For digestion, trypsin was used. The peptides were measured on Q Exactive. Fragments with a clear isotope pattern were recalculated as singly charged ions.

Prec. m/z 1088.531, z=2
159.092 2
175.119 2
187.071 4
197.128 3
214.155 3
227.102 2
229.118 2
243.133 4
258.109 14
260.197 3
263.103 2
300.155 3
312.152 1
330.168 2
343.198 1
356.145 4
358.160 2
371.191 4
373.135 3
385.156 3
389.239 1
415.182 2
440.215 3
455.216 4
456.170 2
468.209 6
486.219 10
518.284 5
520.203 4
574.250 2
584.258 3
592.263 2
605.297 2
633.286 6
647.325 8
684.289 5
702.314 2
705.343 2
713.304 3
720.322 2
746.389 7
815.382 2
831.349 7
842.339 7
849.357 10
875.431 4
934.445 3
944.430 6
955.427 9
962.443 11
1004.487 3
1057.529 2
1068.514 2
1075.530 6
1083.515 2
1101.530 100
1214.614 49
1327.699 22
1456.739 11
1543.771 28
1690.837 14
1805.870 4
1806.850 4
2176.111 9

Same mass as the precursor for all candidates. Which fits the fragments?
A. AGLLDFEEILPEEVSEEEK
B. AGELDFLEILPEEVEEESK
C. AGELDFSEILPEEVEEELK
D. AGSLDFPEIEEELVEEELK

Pick C, AGELDFSEILPEEVEEELK.

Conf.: 0.99
Labelled peaks: 187.071 = internal GE; 227.102 = internal PE; 229.118 = internal LD; 243.133 = internal EL; 258.109 = b3; 260.197 = y2; 263.103 = internal DF; 300.155 = internal GEL; 312.152 = internal SEI-H2O; 330.168 = internal SEI; 343.198 = a4; 356.145 = internal PEE; 358.160 = internal ELD; 371.191 = b4; 389.239 = y3; 415.182 = internal GELD; 455.216 = internal PEEV; 468.209 = b5-H2O; 486.219 = b5; 518.284 = y4; 584.258 = internal PEEVE; 605.297 = a6; 633.286 = b6; 647.325 = y5; 702.314 = b7-H2O; 720.322 = b7; 746.389 = y6; 831.349 = b8-H2O; 849.357 = b8; 875.431 = y7; 934.445 = a9; 944.430 = b9-H2O; 962.443 = b9; 1004.487 = y8; 1057.529 = b10-H2O; 1075.530 = b10; 1083.515 = y9-H2O; 1101.530 = y9; 1214.614 = y10; 1327.699 = y11; 1456.739 = y12; 1543.771 = y13; 1690.837 = y14; 1805.870 = y15